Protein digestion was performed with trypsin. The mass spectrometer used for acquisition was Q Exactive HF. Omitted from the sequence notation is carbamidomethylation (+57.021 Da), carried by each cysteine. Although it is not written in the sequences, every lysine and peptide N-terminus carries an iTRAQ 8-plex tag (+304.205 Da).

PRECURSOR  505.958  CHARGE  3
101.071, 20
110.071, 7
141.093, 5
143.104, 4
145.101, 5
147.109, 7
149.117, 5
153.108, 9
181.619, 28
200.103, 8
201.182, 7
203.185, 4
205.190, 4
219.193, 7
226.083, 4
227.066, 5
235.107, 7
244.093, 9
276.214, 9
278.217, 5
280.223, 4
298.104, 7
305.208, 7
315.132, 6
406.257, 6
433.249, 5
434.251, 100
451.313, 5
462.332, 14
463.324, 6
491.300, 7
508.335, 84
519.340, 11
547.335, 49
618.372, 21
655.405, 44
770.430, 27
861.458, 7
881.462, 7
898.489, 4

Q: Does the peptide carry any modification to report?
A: No, none.

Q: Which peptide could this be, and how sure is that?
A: ELGEGAFGK
ID confidence: 98%

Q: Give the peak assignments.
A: {"244.093": "int GEG", "305.208": "whole tag", "406.257": "a(1)", "434.251": "b(1)", "451.313": "y(1)", "508.335": "y(2)", "519.340": "a(2)", "547.335": "b(2)", "655.405": "y(3)", "861.458": "b(6)"}

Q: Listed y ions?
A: y1, y2 and y3.